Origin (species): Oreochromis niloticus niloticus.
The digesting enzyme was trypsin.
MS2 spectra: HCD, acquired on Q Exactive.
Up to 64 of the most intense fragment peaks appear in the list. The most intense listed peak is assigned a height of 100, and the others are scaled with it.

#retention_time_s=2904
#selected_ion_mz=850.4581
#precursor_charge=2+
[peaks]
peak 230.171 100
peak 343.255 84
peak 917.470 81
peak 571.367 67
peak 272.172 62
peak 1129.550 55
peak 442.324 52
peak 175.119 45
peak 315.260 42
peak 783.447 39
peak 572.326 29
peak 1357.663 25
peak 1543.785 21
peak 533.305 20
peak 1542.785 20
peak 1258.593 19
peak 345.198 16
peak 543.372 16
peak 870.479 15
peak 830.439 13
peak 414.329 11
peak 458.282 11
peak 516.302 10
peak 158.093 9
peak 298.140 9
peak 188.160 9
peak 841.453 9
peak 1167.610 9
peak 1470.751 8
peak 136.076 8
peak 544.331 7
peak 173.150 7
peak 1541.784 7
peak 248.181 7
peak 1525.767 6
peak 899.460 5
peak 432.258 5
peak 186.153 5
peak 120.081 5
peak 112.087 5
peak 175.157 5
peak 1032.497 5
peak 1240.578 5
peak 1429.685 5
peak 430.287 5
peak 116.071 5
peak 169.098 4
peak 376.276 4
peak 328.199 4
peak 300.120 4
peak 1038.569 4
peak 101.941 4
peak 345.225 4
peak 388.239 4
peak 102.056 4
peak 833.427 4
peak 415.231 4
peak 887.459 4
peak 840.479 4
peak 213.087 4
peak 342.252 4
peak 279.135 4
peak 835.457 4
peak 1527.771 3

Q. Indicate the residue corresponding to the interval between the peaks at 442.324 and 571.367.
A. Observed difference: 129.043. Matching residue: glutamate (E). Residue mass: 129.043.

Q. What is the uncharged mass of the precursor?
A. Taking the proton mass 1.00728 off the m/z and then multiplying by 2 gives 1698.902 Da.

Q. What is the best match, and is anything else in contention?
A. [TMT6plex]-LVEPDSPAETSGLR
Conf.: 0.99
Also possible: none found

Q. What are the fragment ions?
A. 175.119 y(1) +R | 345.225 y(3) +GL | 432.258 y(4) +S | 533.305 y(5) +T | 830.439 y(8) +PAE | 917.470 y(9) +S | 1032.497 y(10) +D | 1129.550 y(11) +P | 1258.593 y(12) +E | 1357.663 y(13) +V | 343.255 b(1) +[TMT6plex]-L | 442.324 b(2) +V | 571.367 b(3) +E | 783.447 b(5) +PD | 870.479 b(6) +S | 1038.569 b(8) +PA | 1167.610 b(9) +E | 158.093 y(1)-NH3 | 328.199 y(3)-NH3 | 415.231 y(4)-NH3 | 899.460 y(9)-H2O | 1240.578 y(12)-H2O | 315.260 a(1) | 414.329 a(2) | 543.372 a(3) | 841.453 precursor-H2O²⁺ | 169.098 int. PA | 213.087 int. PD | 298.140 int. PAE | 300.120 int. PDS | 102.056 imm. E | 112.087 imm. R-NH3 | 230.171 cleaved tag

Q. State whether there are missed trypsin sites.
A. None were missed.